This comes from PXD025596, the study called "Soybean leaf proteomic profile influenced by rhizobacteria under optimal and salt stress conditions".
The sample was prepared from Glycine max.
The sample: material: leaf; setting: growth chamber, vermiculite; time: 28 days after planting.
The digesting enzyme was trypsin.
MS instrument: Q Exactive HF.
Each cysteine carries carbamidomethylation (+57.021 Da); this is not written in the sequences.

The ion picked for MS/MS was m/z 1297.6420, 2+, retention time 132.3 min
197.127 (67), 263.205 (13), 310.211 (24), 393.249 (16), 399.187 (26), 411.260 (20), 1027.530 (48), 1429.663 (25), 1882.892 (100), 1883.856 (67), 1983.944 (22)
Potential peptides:
#1 SDVPVITPNELSEADGFVFGFPTR - 0.60
#2 anything else - 0.40
Neutral mass: 2593.269 Da
Annotated peaks:
1027.530  y9
1429.663  y13
1882.892  y17
1983.944  y18
399.187  b4
197.127  internal VP
310.211  internal PVI
411.260  internal PVIT